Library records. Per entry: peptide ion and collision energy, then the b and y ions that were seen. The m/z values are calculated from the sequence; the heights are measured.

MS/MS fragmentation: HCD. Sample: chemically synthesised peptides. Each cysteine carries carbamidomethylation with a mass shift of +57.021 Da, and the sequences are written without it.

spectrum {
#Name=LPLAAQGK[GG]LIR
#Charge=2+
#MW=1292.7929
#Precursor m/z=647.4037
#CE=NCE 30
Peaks
(175.1190,12) = y1,
(211.1441,37) = b2,
(288.2030,4) = y2,
(324.2282,12) = b3,
(395.2653,14) = b4,
(401.2871,5) = y3,
(466.3024,7) = b5,
(485.7932,4) = y8^2,
(542.3353,8) = y9^2,
(590.8617,100) = y10^2,
(594.3610,5) = b6,
(643.4250,5) = y4,
(700.4464,31) = y5,
(828.5050,33) = y6,
(893.5203,3) = b8,
(899.5421,51) = y7,
(970.5792,65) = y8,
(1006.6044,4) = b9,
(1083.6633,36) = y9,
(1119.6885,3) = b10,
(1180.7161,8) = y10
}

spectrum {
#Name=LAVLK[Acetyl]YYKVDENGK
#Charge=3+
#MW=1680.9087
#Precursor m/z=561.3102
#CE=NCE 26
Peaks
(185.1284,19) = b2,
(204.1343,1) = y2,
(284.1969,7) = b3,
(318.1772,1) = y3,
(395.2087,1) = y7^2,
(558.2720,4) = y9^2,
(562.2467,3) = y5,
(643.3248,24) = y10^2,
(661.3151,4) = y6,
(699.8668,47) = y11^2,
(749.4010,100) = y12^2,
(784.9196,58) = y13^2,
(789.4101,2) = y7,
(952.4734,4) = y8,
(1115.5367,5) = y9,
(1285.6423,2) = y10
}

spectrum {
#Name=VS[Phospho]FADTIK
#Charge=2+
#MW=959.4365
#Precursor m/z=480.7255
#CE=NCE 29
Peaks
(147.1128,40) = y1,
(260.1969,22) = y2,
(267.0740,20) = b2,
(361.2445,40) = y3,
(476.2715,36) = y4,
(547.3086,100) = y5,
(694.3770,66) = y6,
(861.3754,49) = y7
}

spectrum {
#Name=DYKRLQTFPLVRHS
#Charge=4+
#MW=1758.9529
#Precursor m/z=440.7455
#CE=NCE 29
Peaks
(106.0499,57) = y1,
(243.1088,10) = y2,
(249.6428,5) = y4^2,
(279.0975,5) = b2,
(354.7112,57) = y6^2,
(399.2099,43) = y3,
(421.5679,10) = b10^3,
(428.2454,10) = y7^2,
(451.9298,14) = y11^3,
(453.2456,19) = b7^2,
(494.6282,67) = y12^3,
(498.2783,100) = y4,
(506.6244,10) = b12^3,
(526.7798,76) = b8^2,
(548.9826,10) = y13^3,
(552.3107,33) = b13^3,
(575.3062,14) = b9^2,
(611.3624,29) = y5,
(631.8482,14) = b10^2,
(681.3824,5) = b11^2,
(708.4152,62) = y6,
(759.4330,5) = b12^2
}

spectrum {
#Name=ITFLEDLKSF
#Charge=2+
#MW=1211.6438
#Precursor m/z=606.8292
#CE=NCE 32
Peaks
(166.0863,31) = y1,
(215.1390,100) = b2,
(253.1183,27) = y2,
(362.2074,37) = b3,
(381.2133,78) = y3,
(475.2915,9) = b4,
(494.2973,35) = y4,
(609.3243,38) = y5,
(719.3610,17) = b6,
(738.3668,88) = y6,
(851.4509,80) = y7,
(998.5193,87) = y8,
(1099.5670,40) = y9
}

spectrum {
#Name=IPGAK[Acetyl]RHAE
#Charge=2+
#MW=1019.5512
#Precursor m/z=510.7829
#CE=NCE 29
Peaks
(211.1441,2) = b2,
(405.7145,4) = y7^2,
(437.2563,3) = b8^2,
(454.2408,100) = y8^2,
(810.4217,12) = y7,
(907.4744,7) = y8
}

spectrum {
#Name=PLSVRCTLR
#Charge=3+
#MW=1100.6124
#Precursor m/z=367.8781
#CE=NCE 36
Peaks
(175.1190,100) = y1,
(211.1441,6) = b2,
(288.2030,14) = y2,
(298.1761,2) = b3,
(353.1949,6) = y5^2,
(389.2507,14) = y3,
(402.7291,11) = y6^2,
(446.2451,79) = y7^2,
(502.7871,82) = y8^2,
(549.2814,55) = y4,
(804.4509,2) = y6
}